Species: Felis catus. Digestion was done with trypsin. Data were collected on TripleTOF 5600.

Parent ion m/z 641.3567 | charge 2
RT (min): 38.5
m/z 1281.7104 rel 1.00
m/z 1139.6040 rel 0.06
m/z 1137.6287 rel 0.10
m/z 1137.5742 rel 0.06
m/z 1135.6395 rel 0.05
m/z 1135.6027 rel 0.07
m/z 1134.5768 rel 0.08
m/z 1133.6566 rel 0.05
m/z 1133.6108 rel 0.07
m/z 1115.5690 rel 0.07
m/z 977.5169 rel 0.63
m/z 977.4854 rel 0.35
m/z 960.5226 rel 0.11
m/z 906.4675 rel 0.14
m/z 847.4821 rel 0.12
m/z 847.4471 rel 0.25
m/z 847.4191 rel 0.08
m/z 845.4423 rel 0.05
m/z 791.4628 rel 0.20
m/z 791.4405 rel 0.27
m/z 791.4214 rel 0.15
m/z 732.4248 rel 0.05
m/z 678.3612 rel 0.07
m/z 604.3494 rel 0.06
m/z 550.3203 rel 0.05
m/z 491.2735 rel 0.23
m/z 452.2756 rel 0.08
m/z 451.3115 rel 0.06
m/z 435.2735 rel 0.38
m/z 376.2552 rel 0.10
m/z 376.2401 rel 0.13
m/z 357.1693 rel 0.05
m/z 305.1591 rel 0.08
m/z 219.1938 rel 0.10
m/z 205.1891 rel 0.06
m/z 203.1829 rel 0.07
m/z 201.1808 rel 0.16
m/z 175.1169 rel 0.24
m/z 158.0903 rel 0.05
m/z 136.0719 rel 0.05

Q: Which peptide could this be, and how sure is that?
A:
  [iTRAQ8plex]-ADLQDLFR (0.99)

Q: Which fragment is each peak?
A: 158.0903 [y1-NH3], 175.1169 [y1], 305.1591 [y2-NH3], 376.2552 [b1], 435.2735 [y3], 491.2735 [b2], 604.3494 [b3], 678.3612 [y5], 732.4248 [b4], 791.4405 [y6], 847.4471 [b5], 906.4675 [y7], 960.5226 [b6], 1281.7104 [p]

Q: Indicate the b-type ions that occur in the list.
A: b1, b2, b3, b4, b5 and b6.